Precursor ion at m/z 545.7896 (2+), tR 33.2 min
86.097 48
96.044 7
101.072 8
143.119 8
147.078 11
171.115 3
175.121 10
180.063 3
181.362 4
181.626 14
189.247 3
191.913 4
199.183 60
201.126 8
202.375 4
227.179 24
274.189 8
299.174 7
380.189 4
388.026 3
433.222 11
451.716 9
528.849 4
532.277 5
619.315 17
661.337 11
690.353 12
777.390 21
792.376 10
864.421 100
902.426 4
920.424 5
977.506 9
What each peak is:
L/I immonium	86.10
y1	175.12
a2	199.18
int(LS)	201.13
b2	227.18
y2	274.19
y7-H2O++	380.19
y4	532.28
y5	619.32
y6	690.35
y7	777.39
y8	864.42
y9	977.51
Likeliest peptide: LLSSASEEVR (prob. 99%)
Modifications: none | Molecular formula: C45H79N13O18 | Error: -1.8 ppm | Explained intensity: 71% | Backbone bonds with an ion: 8 of 9 | Measured neutral mass: 1089.565 Da

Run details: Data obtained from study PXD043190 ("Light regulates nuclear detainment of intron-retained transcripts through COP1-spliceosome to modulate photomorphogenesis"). Biological source: Arabidopsis thaliana. Digestion of the proteins employed trypsin. How were the spectra acquired? On Orbitrap Fusion, using HCD.